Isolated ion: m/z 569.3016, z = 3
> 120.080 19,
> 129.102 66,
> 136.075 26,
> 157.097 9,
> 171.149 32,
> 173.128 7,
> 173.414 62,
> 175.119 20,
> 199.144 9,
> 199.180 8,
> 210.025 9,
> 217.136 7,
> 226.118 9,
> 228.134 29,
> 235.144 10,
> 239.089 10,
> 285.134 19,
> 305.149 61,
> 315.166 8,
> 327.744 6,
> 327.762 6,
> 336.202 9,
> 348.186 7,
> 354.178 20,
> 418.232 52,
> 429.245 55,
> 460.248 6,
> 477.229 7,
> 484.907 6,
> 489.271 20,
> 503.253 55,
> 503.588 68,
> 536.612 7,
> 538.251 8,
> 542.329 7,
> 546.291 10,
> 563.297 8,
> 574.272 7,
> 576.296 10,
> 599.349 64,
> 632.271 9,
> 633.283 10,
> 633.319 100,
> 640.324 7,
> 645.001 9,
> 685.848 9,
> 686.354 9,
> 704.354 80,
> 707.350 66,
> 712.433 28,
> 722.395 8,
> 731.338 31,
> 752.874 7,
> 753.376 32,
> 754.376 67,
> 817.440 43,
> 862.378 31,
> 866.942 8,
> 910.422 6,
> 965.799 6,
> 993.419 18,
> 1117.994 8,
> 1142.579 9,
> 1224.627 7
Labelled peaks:
707.350 → y5
354.178 → y5^2
685.848 → y11^2
754.376 → y12^2 +H
503.253 → y12^3
199.144 → b2 +VV
336.202 → b3 +H
129.102 → y1-H2O
722.395 → b7-H2O
171.149 → a2
563.297 → parent-H2O^3
120.080 → F immonium
136.075 → Y immonium
503.588 → y12^3 13C
686.354 → y11^2 13C
Potential peptides: {"VVHFLGSMKPWNYK": "high"}
From protein: Glycogenin-2 (GYG2, O15488); Taxon: Homo sapiens; Neutral mass: 1704.883 Da; Stretches of unproven order: F4-K9, P10-K14
Another precursor seems to contribute: KDC[Carbamidomethyl]EVVMMIGLPGAGK (3+), giving y5 429.245, y6 542.329, y7 599.349, b5 632.271, y8 712.433, b6 731.338, b7 862.378, b8 993.419

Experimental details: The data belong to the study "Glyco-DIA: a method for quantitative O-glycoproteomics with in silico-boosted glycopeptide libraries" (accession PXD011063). Sample source (organism): Homo sapiens. Recorded for this sample: material: cells; extract: tryptic digest, VVA lectin enrichment (Tn glycopeptides). Proteins were cut into peptides with trypsin. The instrument was Orbitrap Fusion, and the fragmentation method was HCD.